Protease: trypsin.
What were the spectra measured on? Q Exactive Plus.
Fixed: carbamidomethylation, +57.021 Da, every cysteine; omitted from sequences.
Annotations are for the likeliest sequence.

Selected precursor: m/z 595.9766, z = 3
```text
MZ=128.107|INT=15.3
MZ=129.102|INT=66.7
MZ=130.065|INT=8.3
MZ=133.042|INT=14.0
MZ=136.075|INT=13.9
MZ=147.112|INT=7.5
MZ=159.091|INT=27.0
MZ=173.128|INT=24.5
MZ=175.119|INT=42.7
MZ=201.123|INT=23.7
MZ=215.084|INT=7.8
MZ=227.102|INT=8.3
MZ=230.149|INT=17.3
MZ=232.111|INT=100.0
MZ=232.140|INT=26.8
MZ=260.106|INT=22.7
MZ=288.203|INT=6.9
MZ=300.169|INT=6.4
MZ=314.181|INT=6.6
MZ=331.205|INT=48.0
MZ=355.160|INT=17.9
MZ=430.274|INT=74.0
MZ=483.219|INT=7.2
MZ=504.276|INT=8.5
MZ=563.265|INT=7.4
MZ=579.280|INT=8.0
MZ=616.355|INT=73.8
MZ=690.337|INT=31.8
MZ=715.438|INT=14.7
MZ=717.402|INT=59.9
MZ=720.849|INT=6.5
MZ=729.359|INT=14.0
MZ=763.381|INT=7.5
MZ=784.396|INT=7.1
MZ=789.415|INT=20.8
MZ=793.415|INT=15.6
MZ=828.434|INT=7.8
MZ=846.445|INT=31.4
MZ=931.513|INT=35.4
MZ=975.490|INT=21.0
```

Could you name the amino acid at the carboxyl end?
R = arginine.

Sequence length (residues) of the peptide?
A total of 15 residues.

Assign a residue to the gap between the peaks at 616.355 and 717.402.
Difference 101.047, in line with threonine (T) (residue mass 101.048).

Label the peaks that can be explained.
{"W immonium": 159.09, "a2": 173.13, "y1": 175.12, "b2": 201.12, "int. PE": 227.10, "int. TK": 230.15, "y2": 232.14, "y5-17(2+)": 300.17, "y3-17": 314.18, "y3": 331.21, "int. PEQ": 355.16, "y4": 430.27, "int. PEQQ": 483.22, "y5": 616.36, "y6": 717.40, "y12-17(2+)": 720.85, "y12(2+)": 729.36, "y13-18(2+)": 784.40, "y7-18": 828.43, "y7": 846.45, "y8": 975.49}

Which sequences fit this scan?
VTKPEQQEETWVVGR (secure, 99%)